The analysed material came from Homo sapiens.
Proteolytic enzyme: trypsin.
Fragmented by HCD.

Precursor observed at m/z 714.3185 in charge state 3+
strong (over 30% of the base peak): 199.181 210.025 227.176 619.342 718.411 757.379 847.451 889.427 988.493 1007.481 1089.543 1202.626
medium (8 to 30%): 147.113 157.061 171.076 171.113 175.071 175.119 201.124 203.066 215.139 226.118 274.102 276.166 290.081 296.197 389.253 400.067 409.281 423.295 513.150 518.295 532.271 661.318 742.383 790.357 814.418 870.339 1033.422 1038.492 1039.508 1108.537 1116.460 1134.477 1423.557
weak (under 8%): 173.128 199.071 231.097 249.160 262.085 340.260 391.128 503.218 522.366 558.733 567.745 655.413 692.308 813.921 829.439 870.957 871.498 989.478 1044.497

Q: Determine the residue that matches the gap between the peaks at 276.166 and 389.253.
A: With a residue mass of 113.084, leucine or isoleucine (L/I) matches the gap of 113.087.

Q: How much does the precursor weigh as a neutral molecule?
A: It comes to 2139.934 Da, via (m/z − 1.00728) × 3.

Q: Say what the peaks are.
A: y1 = 175.119; y2 = 276.166; y3 = 389.253; y4 = 518.295; y5 = 619.342; y6 = 718.411; y7 = 847.451; y8 = 1007.481; y9 = 1108.537; b2 = 203.066; b3 = 274.102; b10 = 1033.422; b11 = 1134.477; b11++ = 567.745; b13 = 1423.557; y7-H2O = 829.439; y8-H2O = 989.478; b11-H2O = 1116.460; b11-H2O++ = 558.733; a2 = 175.071; internal AV = 171.113; internal VT-CO = 173.128; internal VT = 201.124; internal LT = 215.139; internal TE = 231.097; internal TC(+57.02) = 262.085; internal C(+57.02)E = 290.081; internal TC(+57.02)E = 391.128

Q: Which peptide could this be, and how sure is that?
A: SDAVSHTGN(+0.98)YTC(+57.02)EVTELTR - very high, 99%